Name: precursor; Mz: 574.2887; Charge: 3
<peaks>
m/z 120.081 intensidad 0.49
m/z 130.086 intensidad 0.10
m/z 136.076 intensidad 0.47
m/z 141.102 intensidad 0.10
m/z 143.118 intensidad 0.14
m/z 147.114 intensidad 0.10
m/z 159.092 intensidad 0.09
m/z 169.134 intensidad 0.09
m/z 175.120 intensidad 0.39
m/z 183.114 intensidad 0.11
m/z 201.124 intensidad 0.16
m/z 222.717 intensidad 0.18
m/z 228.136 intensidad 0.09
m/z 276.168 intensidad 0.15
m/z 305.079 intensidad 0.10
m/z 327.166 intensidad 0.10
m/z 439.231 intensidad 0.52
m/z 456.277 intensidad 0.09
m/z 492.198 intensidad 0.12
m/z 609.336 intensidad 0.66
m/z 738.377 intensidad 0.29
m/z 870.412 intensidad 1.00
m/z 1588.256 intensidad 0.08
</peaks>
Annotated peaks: b7 (870.412), y5 (609.336), y3 (439.231), Y immonium (136.076), y1 (175.120), y6 (738.377), y2 (276.168), b3 (456.277), W immonium (159.092)
Sequence: IWRPSDDIEGIYTR
Conf.: good, 90%
Modifications: none
Molecular formula: C77H117N21O24
Theoretical neutral mass: 1719.8580 Da
Matched intensity: 65%
Backbone bonds with an ion: 7 of 13
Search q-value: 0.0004
Organism: Sordaria macrospora
Residues whose order the peaks leave open: I1-R3, P4-D7, G10-I11

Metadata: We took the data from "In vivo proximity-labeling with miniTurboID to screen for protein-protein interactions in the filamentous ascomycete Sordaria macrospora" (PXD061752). Origin (species): Sordaria macrospora. Sample conditions: material: mycelium, biotin affinity-enriched proteins; medium: Biomalt maize medium. Enzymatic digestion was performed using trypsin. Instrument: Q Exactive HF. Fragments with a clear isotope pattern were recalculated as singly charged ions.